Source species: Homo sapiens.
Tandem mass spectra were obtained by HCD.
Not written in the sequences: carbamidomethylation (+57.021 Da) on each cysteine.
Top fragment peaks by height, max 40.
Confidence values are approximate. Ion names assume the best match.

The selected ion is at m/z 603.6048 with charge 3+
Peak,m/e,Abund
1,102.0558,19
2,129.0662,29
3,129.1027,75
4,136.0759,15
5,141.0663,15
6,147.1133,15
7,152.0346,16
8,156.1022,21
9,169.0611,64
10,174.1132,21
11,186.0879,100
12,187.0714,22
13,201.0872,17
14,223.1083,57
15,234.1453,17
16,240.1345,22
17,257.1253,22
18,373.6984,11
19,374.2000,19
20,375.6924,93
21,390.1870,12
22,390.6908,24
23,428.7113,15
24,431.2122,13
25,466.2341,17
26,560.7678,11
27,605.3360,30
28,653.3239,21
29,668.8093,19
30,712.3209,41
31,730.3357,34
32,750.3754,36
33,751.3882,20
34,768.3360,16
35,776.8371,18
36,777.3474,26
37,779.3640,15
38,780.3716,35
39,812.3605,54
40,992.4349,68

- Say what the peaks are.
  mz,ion
147.1133,y1 +K
234.1453,y2 +S
466.2341,y4 +MT
992.4349,y9
560.7678,y10^2+ +K
668.8093,y12^2+ +SE
712.3209,y13^2+ +S
776.8371,y14^2+ +E
812.3605,y15^2+ +A
186.0879,b2 +GQ
257.1253,b3 +A
129.1027,y1-H2O
768.3360,y14-NH3^2+
169.0611,b2-NH3
102.0558,immonium E

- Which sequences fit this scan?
  GQAESSEKPNAEDMTSK (confident)

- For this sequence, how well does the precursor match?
  The theoretical value, m/z 603.6038, yields a relative error of +1.7 ppm.

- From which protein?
  Protein arginine N-methyltransferase 1 (PRMT1, Q99873), residues 34 to 50.